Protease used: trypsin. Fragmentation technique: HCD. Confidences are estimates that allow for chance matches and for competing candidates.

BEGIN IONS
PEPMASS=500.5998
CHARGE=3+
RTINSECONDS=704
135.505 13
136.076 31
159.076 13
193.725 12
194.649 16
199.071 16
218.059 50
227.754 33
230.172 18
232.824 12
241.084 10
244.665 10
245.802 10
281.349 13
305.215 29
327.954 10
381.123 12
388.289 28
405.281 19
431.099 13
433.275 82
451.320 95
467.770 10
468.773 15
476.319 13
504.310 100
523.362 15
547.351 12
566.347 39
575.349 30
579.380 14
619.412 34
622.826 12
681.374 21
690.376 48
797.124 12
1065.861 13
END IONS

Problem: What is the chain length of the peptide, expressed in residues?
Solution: Residues: 8.

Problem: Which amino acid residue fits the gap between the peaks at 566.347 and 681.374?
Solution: Gap 115.027: aspartate (D), residue mass 115.027.

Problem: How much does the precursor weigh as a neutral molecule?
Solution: Using (m/z − 1.00728) × 3, the mass is 1498.778 Da.

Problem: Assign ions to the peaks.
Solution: y1 (451.320) | y2 (566.347) | y3 (681.374) | b1 (433.275) | b2 (504.310) | b3 (575.349) | b4 (690.376) | a1 (405.281) | a2 (476.319) | a3 (547.351) | tag ion (305.215)

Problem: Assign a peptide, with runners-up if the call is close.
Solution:
1. (tmtpro)-QAADEDDK(tmtpro): 0.99

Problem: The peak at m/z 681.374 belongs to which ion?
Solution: m/z 681.374 = y3; the last 3 residues (DDK), charge 1+.

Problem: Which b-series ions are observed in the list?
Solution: b1, b2, b3 and b4.

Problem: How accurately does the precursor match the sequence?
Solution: The m/z calculates to 500.5993, so the error is +1.0 ppm.